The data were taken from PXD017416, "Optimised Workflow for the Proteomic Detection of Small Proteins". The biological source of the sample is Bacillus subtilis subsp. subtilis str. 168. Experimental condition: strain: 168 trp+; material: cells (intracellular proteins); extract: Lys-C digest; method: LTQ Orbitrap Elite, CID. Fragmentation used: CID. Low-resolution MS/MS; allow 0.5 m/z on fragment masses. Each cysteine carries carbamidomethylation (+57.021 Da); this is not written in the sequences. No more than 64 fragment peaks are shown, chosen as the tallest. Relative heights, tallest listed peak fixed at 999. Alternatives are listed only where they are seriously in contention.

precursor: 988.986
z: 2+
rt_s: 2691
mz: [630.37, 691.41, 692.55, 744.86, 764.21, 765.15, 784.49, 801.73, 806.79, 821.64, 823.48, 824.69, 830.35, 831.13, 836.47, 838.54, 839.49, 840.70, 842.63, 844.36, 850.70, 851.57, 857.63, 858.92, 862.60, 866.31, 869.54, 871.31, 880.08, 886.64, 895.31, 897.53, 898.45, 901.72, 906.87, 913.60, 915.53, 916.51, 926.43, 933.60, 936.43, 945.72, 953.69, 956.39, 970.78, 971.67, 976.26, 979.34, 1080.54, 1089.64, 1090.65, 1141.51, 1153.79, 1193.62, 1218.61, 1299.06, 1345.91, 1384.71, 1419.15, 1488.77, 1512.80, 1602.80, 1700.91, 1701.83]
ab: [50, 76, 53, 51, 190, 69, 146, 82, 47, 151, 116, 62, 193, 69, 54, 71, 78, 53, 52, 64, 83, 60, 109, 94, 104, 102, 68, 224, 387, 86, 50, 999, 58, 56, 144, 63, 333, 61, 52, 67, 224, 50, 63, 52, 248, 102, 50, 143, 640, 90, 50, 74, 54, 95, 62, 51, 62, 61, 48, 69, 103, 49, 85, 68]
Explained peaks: 836.47 y7; 1080.54 y9; 1193.62 y10; 784.49 b7; 897.53 b8; 1141.51 b10; 1384.71 b12; 1512.80 b13; 880.08 b15 2+; 915.53 b16 2+; 869.54 a8; 898.45 b8 M+1
Interpretation: RALEEANLPFNEQFVAE
Match confidence: 0.99
Mods: none | Matched intensity: 40% | Bond coverage: 7 of 16 | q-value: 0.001 | From protein: Catabolite control protein A (ccpA, P25144) | Taxon: Bacillus subtilis | Neutral mass: 1975.957 Da | Stretches of unproven order: R1-N7, P9-F10, N11-E12, F14-V15